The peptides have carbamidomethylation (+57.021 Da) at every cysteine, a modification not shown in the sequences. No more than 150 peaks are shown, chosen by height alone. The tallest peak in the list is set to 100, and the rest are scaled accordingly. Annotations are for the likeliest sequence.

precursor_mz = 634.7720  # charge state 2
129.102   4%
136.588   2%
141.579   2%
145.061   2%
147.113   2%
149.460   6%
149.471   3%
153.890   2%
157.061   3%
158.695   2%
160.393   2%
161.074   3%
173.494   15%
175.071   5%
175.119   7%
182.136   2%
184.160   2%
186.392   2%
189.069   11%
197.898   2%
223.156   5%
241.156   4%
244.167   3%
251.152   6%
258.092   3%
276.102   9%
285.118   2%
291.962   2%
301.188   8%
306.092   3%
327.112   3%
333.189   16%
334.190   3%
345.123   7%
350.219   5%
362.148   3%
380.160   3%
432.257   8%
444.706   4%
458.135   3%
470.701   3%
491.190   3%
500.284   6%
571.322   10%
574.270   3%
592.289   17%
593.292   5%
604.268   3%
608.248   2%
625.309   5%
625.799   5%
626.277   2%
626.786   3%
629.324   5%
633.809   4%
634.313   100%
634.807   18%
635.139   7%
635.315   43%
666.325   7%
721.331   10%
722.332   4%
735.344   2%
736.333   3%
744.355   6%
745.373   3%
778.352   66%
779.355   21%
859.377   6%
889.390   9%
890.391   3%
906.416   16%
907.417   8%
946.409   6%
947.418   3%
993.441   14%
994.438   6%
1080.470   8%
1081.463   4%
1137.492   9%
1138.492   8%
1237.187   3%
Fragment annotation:
175.12 → y1
333.19 → y3
432.26 → y4
592.29 → y5
721.33 → y6
778.35 → y7
906.42 → y8
993.44 → y9
1080.47 → y10
1137.49 → y11
189.07 → b2
276.10 → b3
491.19 → b5
889.39 → y8-NH3
444.71 → y8-H2O(2+)
258.09 → b3-H2O
345.12 → b4-H2O
161.07 → a2
145.06 → internal-GS
157.06 → internal-SS-H2O
175.07 → internal-SS
334.19 → y3 13C
593.29 → y5 13C
722.33 → y6 13C
779.36 → y7 13C
890.39 → y8-NH3 13C
907.42 → y8 13C
994.44 → y9 13C
1138.49 → y11 13C
Matches:
* MGSSQGECVGTR, probability 99%
Formula: C47H81N17O20S2; Monoisotopic mass: 1267.5285 Da; Cleavages seen: 10 of 11; Source protein: Sp140 nuclear body protein (Sp140, Q6NSQ5); Residues: 196-207; Neutral mass: 1267.529 Da

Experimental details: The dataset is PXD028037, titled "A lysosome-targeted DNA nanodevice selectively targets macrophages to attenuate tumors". The specimen is from Mus musculus. Enzyme: trypsin. MS instrument: Orbitrap Fusion Lumos | fragmentation: HCD.